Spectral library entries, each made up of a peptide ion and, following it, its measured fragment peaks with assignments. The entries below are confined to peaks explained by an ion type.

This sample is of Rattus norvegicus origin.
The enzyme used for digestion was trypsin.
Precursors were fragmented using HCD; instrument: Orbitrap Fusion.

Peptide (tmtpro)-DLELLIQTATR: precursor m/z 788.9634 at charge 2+
158.092[14] y1-NH3 | 175.119[64] y1 | 199.180[5] int(LL-CO) | 212.103[8] int(QT-H2O) | 227.175[5] int(LL) | 230.113[9] int(QT)
242.150[8] int(IQ) | 243.134[10] int(LE) | 259.140[20] y2-NH3 | 276.166[11] y2 | 305.214[12] cleaved tag | 325.186[4] int(IQT-H2O)
330.177[9] y3-NH3 | 343.197[3] int(IQT) | 347.203[15] y3 | 355.234[4] int(LIQ) | 356.218[17] int(LEL) | 420.241[67] b1
431.224[8] y4-NH3 | 448.251[14] y4 | 469.302[9] int(LELL) | 505.330[5] a2 | 533.325[16] b2 | 559.283[9] y5-NH3
576.309[17] y5 | 634.373[8] a3 | 662.367[61] b3 | 672.368[3] y6-NH3 | 689.393[20] y6 | 747.456[4] a4
775.451[67] b4 | 779.959[8] precursor-H2O 2+ | 802.478[17] y7 | 860.540[5] a5 | 888.535[66] b5 | 915.561[47] y8
1001.619[21] b6 | 1044.604[16] y9 | 1129.678[5] b7 | 1157.687[100] y10
Assignment confidence: 99%

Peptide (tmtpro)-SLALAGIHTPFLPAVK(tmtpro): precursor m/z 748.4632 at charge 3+
120.081[6] imm(F) | 141.102[2] int(PA-CO) | 169.097[6] int(PA) | 171.113[2] int(GI) | 199.107[2] int(TP) | 211.119[4] int(HT-CO)
217.133[16] int(PF-CO) | 221.103[3] int(HT-H2O) | 239.114[20] int(HT) | 245.128[25] int(PF) | 268.165[4] int(PAV) | 305.214[10] cleaved tag
308.172[2] int(GIH) | 328.165[3] int(TPF-H2O) | 346.176[7] int(TPF) | 358.212[7] int(PFL) | 359.743[6] y4 2+ | 392.246[16] b1
409.219[3] int(GIHT) | 416.284[2] y5 2+ | 451.320[60] y1 | 459.260[3] int(TPFL) | 487.320[3] b2-H2O | 505.330[15] b2
525.324[2] b8-H2O 2+ | 525.827[3] b8-H2O 2+ 13C | 526.301[3] int(PFLPA) | 534.330[25] b8 2+ | 548.372[4] a3 | 550.388[27] y2
575.848[7] b9-H2O 2+ | 576.367[40] b3 | 584.854[18] b9 2+ | 621.425[11] y3 | 624.375[5] b10-H2O 2+ | 633.380[4] b10 2+
648.393[2] y9-H2O 2+ | 661.456[5] a4 | 689.451[36] b4 | 697.908[3] b11-H2O 2+ | 698.410[4] b11-H2O 2+ 13C | 706.914[3] b11 2+
707.416[4] b11 2+ 13C | 718.478[100] y4 | 754.451[3] b12-H2O 2+ | 760.489[27] b5 | 817.509[93] b6 | 831.562[8] y5
902.598[15] a7 | 930.593[47] b7 | 978.629[4] y6 | 1067.654[4] b8 | 1075.682[15] y7
Assignment confidence: 99%

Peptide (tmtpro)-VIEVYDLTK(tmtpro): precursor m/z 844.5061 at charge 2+
136.076[7] imm(Y) | 305.214[72] cleaved tag | 376.288[45] a1 | 404.283[100] b1 | 451.320[80] y1 | 517.366[23] b2
552.367[25] y2 | 618.414[8] a3 | 646.409[55] b3 | 665.451[35] y3 | 745.477[24] b4 | 780.477[12] y4
836.002[15] precursor-NH3 2+ | 943.541[15] y5 | 1023.568[16] b6
Assignment confidence: 99%

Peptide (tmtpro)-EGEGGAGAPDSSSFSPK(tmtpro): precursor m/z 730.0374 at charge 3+
120.081[12] imm(F) | 185.092[7] int(SP) | 207.113[6] int(SF-CO) | 213.087[32] int(PD) | 235.107[5] int(SF) | 244.092[3] int(GEG)
274.690[24] y2 2+ | 282.108[12] int(PDS-H2O) | 300.119[25] int(PDS) | 305.214[20] cleaved tag | 318.206[4] y3 2+ | 322.140[3] int(SSF)
434.256[20] b1 | 451.319[61] y1 | 491.277[4] b2 | 548.372[100] y2 | 617.393[3] y3-H2O | 620.320[15] b3
628.328[5] y9 2+ | 635.404[35] y3 | 677.342[4] b4 | 716.353[8] b5-H2O | 734.363[32] b5 | 777.405[4] a6
782.477[14] y4 | 805.400[18] b6 | 862.421[47] b7 | 869.504[7] y5 | 905.464[21] a8 | 933.459[78] b8
956.535[4] y6 | 1043.568[3] y7 | 1145.535[4] b10 | 1255.647[5] y9
Assignment confidence: 99%